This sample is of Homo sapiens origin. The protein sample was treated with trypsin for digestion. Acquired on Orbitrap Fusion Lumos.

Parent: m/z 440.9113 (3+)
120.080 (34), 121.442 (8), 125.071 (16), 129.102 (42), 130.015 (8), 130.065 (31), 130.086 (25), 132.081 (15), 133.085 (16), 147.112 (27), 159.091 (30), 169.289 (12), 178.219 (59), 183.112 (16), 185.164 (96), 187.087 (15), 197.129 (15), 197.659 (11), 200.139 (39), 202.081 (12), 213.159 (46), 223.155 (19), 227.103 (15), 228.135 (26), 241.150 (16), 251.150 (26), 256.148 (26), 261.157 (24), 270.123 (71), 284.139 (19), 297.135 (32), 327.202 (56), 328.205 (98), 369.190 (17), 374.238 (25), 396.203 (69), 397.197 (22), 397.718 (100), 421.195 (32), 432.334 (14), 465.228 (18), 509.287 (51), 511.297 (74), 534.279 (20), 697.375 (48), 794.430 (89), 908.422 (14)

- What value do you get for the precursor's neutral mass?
  Result 1319.712 Da; calc: (m/z − 1.00728) × 3.

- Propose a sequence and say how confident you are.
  {"QWVIPWHLNK": 0.99}

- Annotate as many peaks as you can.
  129.102 (y(1)-H2O) | 130.086 (y(1)-NH3) | 147.112 (y(1)) | 159.091 (imm. W) | 261.157 (y(2)) | 297.135 (b(2)-H2O) | 374.238 (y(3)) | 396.203 (b(3)-H2O) | 397.718 (y(6)(2+)) | 421.195 (internal PWH) | 509.287 (b(4)-H2O) | 511.297 (y(4)) | 534.279 (internal IPWH) | 697.375 (y(5)) | 794.430 (y(6))

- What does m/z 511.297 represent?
  Assignment for m/z 511.297: y(4), i.e. the last 4 residues (HLNK), charge 1+.

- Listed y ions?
  y1, y2, y3, y4, y5 and y6.

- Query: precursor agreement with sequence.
  Theoretical m/z = 440.9119, thus error = -1.4 ppm.

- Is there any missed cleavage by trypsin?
  Missed sites: 0.